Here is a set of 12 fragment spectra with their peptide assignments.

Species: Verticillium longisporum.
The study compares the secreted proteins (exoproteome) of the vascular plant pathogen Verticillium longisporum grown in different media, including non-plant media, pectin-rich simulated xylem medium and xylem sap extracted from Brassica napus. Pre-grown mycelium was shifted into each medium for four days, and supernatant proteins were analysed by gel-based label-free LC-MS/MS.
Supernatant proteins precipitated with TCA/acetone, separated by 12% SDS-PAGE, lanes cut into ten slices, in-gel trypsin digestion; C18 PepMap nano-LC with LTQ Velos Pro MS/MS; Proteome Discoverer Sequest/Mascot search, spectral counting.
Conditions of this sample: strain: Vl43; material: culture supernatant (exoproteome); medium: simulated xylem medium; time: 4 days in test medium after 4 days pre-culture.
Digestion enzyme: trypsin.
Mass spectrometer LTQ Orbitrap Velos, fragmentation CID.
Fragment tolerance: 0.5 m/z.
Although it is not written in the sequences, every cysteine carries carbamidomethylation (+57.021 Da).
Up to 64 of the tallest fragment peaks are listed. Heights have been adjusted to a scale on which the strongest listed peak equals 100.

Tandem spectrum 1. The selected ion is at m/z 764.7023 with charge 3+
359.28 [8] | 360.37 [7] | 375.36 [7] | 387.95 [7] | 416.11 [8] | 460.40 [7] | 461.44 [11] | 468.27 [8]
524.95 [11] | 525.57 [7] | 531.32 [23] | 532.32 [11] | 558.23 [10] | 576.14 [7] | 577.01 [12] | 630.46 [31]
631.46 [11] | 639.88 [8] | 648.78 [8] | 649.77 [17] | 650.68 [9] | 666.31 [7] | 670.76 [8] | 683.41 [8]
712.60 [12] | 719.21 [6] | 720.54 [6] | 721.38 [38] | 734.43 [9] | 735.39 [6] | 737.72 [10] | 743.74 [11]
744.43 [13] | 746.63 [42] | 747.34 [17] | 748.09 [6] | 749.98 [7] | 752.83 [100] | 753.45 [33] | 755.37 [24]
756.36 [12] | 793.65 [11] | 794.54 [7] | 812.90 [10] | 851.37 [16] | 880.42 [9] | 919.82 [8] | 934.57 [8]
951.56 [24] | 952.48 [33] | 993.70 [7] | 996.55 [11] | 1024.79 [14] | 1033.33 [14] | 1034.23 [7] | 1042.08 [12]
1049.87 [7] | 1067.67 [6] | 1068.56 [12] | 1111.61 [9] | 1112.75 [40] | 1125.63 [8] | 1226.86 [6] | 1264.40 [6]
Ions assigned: 375.36 [y3], 851.37 [y7], 952.48 [y8], 648.78 [y11++], 1033.33 [y17++], 996.55 [b8], 1125.63 [b9], 1226.86 [b10], 670.76 [b11++], 721.38 [b12++], 524.95 [y9-H2O++], 639.88 [y11-H2O++], 712.60 [b12-H2O++], 812.90 [b14-H2O++]
Putative peptide: LILEIHNYETNTNSCDSLR
Assignment confidence: 99%
Formula: C96H154N28O35S
Theoretical neutral mass: 2291.0852 Da
Precursor mass error: -0.1 ppm
Share of listed intensity explained: 22%
Observed mass: 2291.085 Da
Residues whose order the peaks leave open: L3-Y8, N13-D16, S17-R19

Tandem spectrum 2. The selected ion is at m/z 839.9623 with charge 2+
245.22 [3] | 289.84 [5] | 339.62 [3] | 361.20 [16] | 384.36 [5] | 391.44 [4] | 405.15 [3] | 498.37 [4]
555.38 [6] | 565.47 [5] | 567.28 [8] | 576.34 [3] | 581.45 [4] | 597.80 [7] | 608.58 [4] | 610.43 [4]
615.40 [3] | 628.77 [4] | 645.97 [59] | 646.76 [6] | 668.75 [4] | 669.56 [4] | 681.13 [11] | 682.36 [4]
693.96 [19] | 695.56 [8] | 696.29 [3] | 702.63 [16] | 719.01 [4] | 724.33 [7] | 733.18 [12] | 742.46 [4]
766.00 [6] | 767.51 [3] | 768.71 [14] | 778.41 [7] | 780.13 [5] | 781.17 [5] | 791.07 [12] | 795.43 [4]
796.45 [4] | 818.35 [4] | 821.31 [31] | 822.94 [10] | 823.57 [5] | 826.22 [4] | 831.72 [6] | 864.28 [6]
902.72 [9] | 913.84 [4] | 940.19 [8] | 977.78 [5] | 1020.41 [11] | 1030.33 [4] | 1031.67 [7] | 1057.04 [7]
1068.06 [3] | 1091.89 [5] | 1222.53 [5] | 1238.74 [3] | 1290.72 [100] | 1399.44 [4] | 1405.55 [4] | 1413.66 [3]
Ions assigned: 615.40 [y5], 702.63 [y6], 902.72 [y8], 1290.72 [y12], 645.97 [y12++], 695.56 [y13++], 977.78 [b10], 361.20 [a4]
Putative peptide: AAFVPYGASISDLIVR
Assignment confidence: 99%
Formula: C78H123N19O22
Theoretical neutral mass: 1677.9090 Da
Precursor mass error: +0.6 ppm
Share of listed intensity explained: 38%
Observed mass: 1677.910 Da
Residues whose order the peaks leave open: A1-F3, P5-A8, S9-I10, D12-R16

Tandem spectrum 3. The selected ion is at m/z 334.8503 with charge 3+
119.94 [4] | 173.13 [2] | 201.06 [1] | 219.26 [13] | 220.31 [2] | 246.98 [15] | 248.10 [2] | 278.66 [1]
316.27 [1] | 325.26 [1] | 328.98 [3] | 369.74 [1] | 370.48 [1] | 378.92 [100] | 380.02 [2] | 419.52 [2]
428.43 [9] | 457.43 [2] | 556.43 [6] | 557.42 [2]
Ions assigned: 556.43 [y5], 378.92 [y7++], 428.43 [y8++], 219.26 [a2], 246.98 [b2 or y7-H2O+++], 328.98 [prec-H2O+++], 557.42 [y5 iso1]
Putative peptide: FVSISQHGK
Assignment confidence: 90%
Formula: C45H71N13O13
Theoretical neutral mass: 1001.5294 Da
Precursor mass error: -0.4 ppm
Share of listed intensity explained: 86%
Observed mass: 1001.529 Da
Residues whose order the peaks leave open: S3-I4, S5-K9

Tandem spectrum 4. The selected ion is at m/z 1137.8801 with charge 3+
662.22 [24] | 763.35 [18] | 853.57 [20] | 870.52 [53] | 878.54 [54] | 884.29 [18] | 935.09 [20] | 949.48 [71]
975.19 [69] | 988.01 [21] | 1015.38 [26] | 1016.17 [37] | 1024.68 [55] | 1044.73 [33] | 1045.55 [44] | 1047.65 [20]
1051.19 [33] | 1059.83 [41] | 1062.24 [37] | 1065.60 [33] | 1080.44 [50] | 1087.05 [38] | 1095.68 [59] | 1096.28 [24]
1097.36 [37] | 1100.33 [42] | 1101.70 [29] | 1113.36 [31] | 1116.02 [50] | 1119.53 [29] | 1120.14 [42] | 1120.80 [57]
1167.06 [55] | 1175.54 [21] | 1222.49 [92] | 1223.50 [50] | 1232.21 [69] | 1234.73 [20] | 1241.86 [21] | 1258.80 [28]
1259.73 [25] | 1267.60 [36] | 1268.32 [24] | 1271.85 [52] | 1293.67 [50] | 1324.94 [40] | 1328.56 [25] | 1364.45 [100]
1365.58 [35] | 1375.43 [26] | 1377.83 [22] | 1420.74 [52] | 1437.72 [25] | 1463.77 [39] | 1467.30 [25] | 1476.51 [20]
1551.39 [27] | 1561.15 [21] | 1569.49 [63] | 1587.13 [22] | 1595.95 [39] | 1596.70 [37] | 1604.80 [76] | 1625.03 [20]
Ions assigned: 662.22 [y6], 763.35 [y7], 878.54 [y8], 949.48 [y9], 1222.49 [y11], 1293.67 [y12], 1364.45 [y13], 1463.77 [y14], 988.01 [y18++], 1116.02 [y21++], 1271.85 [y24++], 1328.56 [y25++], 1420.74 [y27++], 870.52 [b8], 1437.72 [b14], 975.19 [b18++], 1024.68 [b19++], 1095.68 [b21++], 1175.54 [b22++], 1232.21 [b23++], 1267.60 [b24++], 1476.51 [b28++], 1569.49 [b29++], 1604.80 [b30++], 853.57 [b8-NH3], 1234.73 [b12-H2O], 1258.80 [b24-H2O++], 1467.30 [b28-H2O++], 1062.24 [y30+++ or y10], 1080.44 [y20++ or b10], 1223.50 [y11 iso1], 1365.58 [y13 iso1]
Putative peptide: DLLDDGKLPLTAANSM(ox)NYVAACLADTNSWAGK
Assignment confidence: 99%
Formula: C146H231N39O51S2
Theoretical neutral mass: 3410.6123 Da
Precursor mass error: +1.8 ppm
Share of listed intensity explained: 59%
Observed mass: 3410.618 Da
Residues whose order the peaks leave open: D1-D5, G6-K7, P9-T11, A12-N14, S15-Y18, N27-S28, G31-K32

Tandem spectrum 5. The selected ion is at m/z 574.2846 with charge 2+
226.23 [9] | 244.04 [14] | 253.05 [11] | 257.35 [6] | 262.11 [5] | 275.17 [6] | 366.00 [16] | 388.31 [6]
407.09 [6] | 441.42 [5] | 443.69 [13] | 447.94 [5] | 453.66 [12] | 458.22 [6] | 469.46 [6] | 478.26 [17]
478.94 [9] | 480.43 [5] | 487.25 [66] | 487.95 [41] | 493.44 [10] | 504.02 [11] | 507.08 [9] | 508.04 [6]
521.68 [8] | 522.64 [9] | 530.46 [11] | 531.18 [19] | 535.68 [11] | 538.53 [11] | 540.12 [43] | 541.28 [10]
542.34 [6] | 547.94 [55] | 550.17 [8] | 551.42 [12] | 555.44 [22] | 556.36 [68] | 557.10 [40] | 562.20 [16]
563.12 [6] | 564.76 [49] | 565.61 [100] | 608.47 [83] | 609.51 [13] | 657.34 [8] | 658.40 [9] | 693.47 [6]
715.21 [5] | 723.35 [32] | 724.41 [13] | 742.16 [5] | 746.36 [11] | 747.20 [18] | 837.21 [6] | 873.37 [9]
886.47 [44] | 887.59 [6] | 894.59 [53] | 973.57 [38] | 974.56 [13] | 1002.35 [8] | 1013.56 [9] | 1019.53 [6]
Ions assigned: 275.17 [y2], 388.31 [y3], 551.42 [y4], 608.47 [y5], 723.35 [y6], 886.47 [y7], 443.69 [y7++], 973.57 [y8], 487.25 [y8++], 262.11 [b3], 540.12 [b5], 873.37 [b8], 257.35 [y2-H2O], 244.04 [b3-H2O], 407.09 [b4-H2O], 742.16 [b7-H2O], 565.61 [prec-H2O++], 541.28 [b5 iso1], 609.51 [y5 iso1], 724.41 [y6 iso1], 887.59 [y7 iso1], 974.56 [y8 iso1]
Putative peptide: SSSYDGYLKK
Assignment confidence: 99%
Formula: C51H78N12O18
Theoretical neutral mass: 1146.5557 Da
Precursor mass error: -0.9 ppm
Share of listed intensity explained: 45%
Observed mass: 1146.555 Da
Residues whose order the peaks leave open: none

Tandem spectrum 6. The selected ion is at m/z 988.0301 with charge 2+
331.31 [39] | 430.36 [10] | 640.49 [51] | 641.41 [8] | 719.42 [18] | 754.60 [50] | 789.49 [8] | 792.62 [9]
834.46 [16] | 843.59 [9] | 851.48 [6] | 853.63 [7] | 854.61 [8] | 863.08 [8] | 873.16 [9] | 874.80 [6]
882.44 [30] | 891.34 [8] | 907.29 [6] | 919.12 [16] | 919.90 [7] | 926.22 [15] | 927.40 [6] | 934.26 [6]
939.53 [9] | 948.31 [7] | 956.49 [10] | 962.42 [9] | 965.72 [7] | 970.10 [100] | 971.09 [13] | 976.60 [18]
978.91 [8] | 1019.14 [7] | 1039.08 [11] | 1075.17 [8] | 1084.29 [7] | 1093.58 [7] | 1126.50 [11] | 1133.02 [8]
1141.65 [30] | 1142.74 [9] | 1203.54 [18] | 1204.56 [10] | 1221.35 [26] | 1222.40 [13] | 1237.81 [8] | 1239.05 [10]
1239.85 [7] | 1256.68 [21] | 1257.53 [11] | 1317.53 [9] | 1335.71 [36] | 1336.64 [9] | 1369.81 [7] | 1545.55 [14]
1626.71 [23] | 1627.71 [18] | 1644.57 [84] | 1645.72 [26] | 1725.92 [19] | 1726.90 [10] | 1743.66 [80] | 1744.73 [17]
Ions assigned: 331.31 [y3], 430.36 [y4], 640.49 [y6], 754.60 [y7], 882.44 [y8], 1141.65 [y11], 1256.68 [y12], 1369.81 [y13], 719.42 [b6], 834.46 [b7], 891.34 [b8], 1093.58 [b10], 1335.71 [b12], 1644.57 [b15], 1743.66 [b16], 965.72 [y9-H2O], 1203.54 [b11-H2O], 1317.53 [b12-H2O], 1626.71 [b15-H2O], 1725.92 [b16-H2O], 978.91 [prec-H2O++], 641.41 [y6 iso1], 1142.74 [y11 iso1], 1257.53 [y12 iso1], 1336.64 [b12 iso1], 1627.71 [b15-H2O iso1], 1645.72 [b15 iso1], 1744.73 [b16 iso1]
Putative peptide: IVTEYLDGTTQNPLVVGR
Assignment confidence: 99%
Formula: C87H143N23O29
Theoretical neutral mass: 1974.0422 Da
Precursor mass error: +1.7 ppm
Share of listed intensity explained: 60%
Observed mass: 1974.046 Da
Residues whose order the peaks leave open: I1-Y5, P13-L14, G17-R18

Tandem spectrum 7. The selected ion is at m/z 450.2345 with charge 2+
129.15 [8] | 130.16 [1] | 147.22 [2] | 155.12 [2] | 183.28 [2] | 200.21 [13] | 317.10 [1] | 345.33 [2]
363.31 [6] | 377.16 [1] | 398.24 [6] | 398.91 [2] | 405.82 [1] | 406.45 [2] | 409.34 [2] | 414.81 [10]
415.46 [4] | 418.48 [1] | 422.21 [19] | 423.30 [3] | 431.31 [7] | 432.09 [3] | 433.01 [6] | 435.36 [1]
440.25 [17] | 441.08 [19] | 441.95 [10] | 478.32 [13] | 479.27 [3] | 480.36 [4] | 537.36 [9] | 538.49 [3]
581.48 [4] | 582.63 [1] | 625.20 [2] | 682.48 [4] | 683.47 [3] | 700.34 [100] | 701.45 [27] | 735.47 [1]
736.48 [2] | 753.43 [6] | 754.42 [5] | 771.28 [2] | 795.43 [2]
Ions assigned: 147.22 [y1], 422.21 [y3], 537.36 [y4], 700.34 [y5], 414.81 [y6++], 200.21 [b2], 363.31 [b3], 478.32 [b4], 753.43 [b6], 129.15 [y1-H2O], 682.48 [y5-H2O], 441.08 [prec-H2O++], 423.30 [y3 iso1], 479.27 [b4 iso1], 538.49 [y4 iso1], 701.45 [y5 iso1]
Putative peptide: AKYDFQK
Assignment confidence: 99%
Formula: C42H62N10O12
Theoretical neutral mass: 898.4549 Da
Precursor mass error: -0.5 ppm
Share of listed intensity explained: 71%
Observed mass: 898.454 Da
Residues whose order the peaks leave open: F5-Q6

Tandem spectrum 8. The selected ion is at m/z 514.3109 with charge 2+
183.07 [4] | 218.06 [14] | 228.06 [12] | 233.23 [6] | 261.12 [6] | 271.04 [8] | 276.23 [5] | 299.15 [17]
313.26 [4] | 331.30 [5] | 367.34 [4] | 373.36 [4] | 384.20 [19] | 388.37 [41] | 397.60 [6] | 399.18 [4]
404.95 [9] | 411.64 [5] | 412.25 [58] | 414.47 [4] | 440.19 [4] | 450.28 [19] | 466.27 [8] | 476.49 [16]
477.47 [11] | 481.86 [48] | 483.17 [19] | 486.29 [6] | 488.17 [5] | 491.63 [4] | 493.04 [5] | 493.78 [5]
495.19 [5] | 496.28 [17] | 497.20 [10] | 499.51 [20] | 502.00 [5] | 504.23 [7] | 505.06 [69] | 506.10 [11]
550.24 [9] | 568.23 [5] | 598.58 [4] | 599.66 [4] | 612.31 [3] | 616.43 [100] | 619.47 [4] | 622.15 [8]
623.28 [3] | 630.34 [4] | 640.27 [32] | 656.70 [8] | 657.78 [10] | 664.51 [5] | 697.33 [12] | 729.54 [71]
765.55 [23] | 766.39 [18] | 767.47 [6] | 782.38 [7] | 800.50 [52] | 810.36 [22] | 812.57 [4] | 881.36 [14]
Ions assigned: 218.06 [y2], 331.30 [y3], 388.37 [y4], 616.43 [y6], 729.54 [y7], 800.50 [y8], 450.28 [y9++], 228.06 [b3], 299.15 [b4], 412.25 [b5], 640.27 [b7], 697.33 [b8], 810.36 [b9], 881.36 [b10], 313.26 [y3-H2O], 384.20 [a5], 505.06 [prec-H2O++]
Putative peptide: AGVALVEGLAK
Assignment confidence: 99%
Formula: C46H82N12O14
Theoretical neutral mass: 1026.6073 Da
Precursor mass error: -0.1 ppm
Share of listed intensity explained: 59%
Observed mass: 1026.607 Da
Residues whose order the peaks leave open: A1-G2, V6-E7

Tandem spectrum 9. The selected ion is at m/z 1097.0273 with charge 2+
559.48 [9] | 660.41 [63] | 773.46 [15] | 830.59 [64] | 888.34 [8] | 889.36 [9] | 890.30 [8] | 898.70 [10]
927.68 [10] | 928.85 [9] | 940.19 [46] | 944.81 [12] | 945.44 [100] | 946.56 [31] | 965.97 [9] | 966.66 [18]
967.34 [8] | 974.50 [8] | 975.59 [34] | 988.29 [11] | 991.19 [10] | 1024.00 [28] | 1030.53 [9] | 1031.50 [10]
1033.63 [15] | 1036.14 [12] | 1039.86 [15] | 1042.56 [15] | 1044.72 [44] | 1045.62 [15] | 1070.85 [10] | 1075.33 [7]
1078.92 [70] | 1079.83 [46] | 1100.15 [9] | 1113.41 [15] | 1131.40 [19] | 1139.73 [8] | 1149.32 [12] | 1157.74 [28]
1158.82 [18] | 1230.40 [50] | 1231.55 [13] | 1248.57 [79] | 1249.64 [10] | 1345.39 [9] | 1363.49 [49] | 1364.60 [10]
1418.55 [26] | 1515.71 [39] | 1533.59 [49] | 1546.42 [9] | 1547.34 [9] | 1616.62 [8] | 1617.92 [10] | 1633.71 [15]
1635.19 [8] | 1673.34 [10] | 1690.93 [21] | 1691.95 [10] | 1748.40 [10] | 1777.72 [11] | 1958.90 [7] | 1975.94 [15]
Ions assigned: 559.48 [y5], 660.41 [y6], 773.46 [y7], 830.59 [y8], 945.44 [y9], 1044.72 [y10], 1157.74 [y11], 1418.55 [y13], 1633.71 [y15], 1690.93 [y16], 1777.72 [y17], 940.19 [y18++], 975.59 [y19++], 1039.86 [y20++], 1149.32 [b11], 1248.57 [b12], 1363.49 [b13], 1533.59 [b15], 1975.94 [b19], 1139.73 [y11-H2O], 966.66 [y19-H2O++], 1131.40 [b11-H2O], 1515.71 [b15-H2O], 1616.62 [b16-H2O], 1958.90 [b19-NH3], 946.56 [y9 iso1], 1045.62 [y10 iso1], 1158.82 [y11 iso1], 1249.64 [b12 iso1], 1364.60 [b13 iso1], 1691.95 [y16 iso1]
Putative peptide: DQATSGSQCTLVDGITNNLAK
Assignment confidence: 99%
Formula: C88H149N27O36S
Theoretical neutral mass: 2192.0379 Da
Precursor mass error: +1.0 ppm
Share of listed intensity explained: 65%
Observed mass: 2192.040 Da
Residues whose order the peaks leave open: S7-Q8, C9-T10, N17-L19, A20-K21

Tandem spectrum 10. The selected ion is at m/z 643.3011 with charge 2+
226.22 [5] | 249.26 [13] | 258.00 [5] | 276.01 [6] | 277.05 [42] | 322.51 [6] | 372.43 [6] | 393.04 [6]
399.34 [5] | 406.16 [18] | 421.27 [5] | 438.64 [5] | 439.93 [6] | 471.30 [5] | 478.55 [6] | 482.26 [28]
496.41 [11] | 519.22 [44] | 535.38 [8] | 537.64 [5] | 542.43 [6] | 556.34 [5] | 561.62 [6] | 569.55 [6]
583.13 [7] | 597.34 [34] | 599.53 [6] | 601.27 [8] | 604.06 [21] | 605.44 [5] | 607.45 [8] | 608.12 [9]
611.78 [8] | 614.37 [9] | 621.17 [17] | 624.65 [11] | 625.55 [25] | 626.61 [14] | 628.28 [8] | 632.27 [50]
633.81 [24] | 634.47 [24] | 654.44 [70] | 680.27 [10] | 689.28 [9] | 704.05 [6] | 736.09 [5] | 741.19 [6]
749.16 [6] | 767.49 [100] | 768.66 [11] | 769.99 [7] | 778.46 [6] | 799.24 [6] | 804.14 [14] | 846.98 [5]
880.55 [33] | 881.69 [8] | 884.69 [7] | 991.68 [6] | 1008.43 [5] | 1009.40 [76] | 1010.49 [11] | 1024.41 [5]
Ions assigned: 482.26 [y4], 597.34 [y5], 654.44 [y6], 767.49 [y7], 880.55 [y8], 1009.40 [y9], 277.05 [b2], 406.16 [b3], 519.22 [b4], 632.27 [b5], 689.28 [b6], 804.14 [b7], 1024.41 [b9], 496.41 [y9-H2O++], 614.37 [b5-H2O], 249.26 [a2], 634.47 [prec-H2O++], 768.66 [y7 iso1], 881.69 [y8 iso1], 1010.49 [y9 iso1]
Putative peptide: FEEILGDGYDK
Assignment confidence: 99%
Formula: C58H84N12O21
Theoretical neutral mass: 1284.5874 Da
Precursor mass error: +0.2 ppm
Share of listed intensity explained: 64%
Observed mass: 1284.588 Da
Residues whose order the peaks leave open: F1-E2, G8-Y9, D10-K11

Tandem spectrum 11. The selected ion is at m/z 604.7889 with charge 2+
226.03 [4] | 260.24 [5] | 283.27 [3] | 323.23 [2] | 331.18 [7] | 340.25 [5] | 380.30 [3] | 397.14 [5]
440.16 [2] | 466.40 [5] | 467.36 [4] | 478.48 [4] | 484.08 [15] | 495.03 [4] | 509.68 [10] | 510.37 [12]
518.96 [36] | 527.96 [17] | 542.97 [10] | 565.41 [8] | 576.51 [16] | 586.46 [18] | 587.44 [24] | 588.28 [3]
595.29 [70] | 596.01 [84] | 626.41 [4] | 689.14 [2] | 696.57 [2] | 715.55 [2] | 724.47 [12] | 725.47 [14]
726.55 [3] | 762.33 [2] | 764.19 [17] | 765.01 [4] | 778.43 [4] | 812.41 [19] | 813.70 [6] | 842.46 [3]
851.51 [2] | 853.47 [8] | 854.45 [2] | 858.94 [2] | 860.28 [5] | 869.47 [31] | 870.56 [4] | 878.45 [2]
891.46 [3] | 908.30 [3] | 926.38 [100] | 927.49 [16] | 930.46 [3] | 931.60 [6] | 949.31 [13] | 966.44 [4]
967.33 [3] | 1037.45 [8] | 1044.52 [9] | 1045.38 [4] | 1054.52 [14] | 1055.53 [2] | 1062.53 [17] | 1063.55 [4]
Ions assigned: 260.24 [y2], 331.18 [y3], 478.48 [y4], 565.41 [y5], 725.47 [y6], 812.41 [y7], 869.47 [y8], 926.38 [y9], 1054.52 [y10], 527.96 [y10++], 576.51 [y11++], 283.27 [b3], 340.25 [b4], 397.14 [b5], 484.08 [b6], 878.45 [b9], 949.31 [b10], 1062.53 [b11], 851.51 [y8-H2O], 1037.45 [y10-NH3], 518.96 [y10-H2O++], 323.23 [b4-NH3], 380.30 [b5-NH3], 626.41 [b7-H2O], 860.28 [b9-H2O], 1044.52 [b11-H2O], 596.01 [prec-H2O++], 726.55 [y6 iso1], 870.56 [y8 iso1], 927.49 [y9 iso1], 1055.53 [y10 iso1], 1063.55 [b11 iso1]
Putative peptide: GPQGGSCSFALK
Assignment confidence: 99%
Formula: C51H81N15O17S
Theoretical neutral mass: 1207.5656 Da
Precursor mass error: -1.9 ppm
Share of listed intensity explained: 65%
Observed mass: 1207.563 Da
Residues whose order the peaks leave open: none

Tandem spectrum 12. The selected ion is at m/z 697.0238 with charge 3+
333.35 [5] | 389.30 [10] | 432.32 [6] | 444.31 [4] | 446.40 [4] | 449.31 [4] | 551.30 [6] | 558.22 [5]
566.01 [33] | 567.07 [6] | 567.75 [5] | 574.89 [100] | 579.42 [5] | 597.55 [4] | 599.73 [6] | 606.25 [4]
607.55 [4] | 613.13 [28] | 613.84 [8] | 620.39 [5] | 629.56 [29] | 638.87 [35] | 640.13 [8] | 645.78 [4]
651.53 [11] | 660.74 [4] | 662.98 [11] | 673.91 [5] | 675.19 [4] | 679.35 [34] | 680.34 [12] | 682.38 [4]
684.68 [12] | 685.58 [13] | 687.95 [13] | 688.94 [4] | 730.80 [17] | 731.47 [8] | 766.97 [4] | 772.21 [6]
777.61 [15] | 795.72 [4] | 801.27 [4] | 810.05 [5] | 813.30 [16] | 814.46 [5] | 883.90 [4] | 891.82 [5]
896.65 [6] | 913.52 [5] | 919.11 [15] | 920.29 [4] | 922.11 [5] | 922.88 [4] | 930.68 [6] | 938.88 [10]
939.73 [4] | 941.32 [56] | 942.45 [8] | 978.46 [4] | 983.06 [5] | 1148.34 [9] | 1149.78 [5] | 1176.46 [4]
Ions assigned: 432.32 [y4], 579.42 [y5], 777.61 [y7], 389.30 [y7++], 1148.34 [y10], 574.89 [y10++], 638.87 [y11++], 730.80 [y13++], 938.88 [y17++], 813.30 [b8], 941.32 [b9], 599.73 [b11++], 814.46 [b8 iso1], 942.45 [b9 iso1]
Putative peptide: LVIDGMALQPCNPTFVSAR
Assignment confidence: 99%
Formula: C91H149N25O27S2
Theoretical neutral mass: 2088.0496 Da
Precursor mass error: -0.0 ppm
Share of listed intensity explained: 43%
From protein: Extracellular metalloproteinase (BN1723_013169, A0A0G4LPN7)
Observed mass: 2088.050 Da
Residues whose order the peaks leave open: L1-V2, I3-M6, A7-L8, P10-C11, P13-T14, V16-R19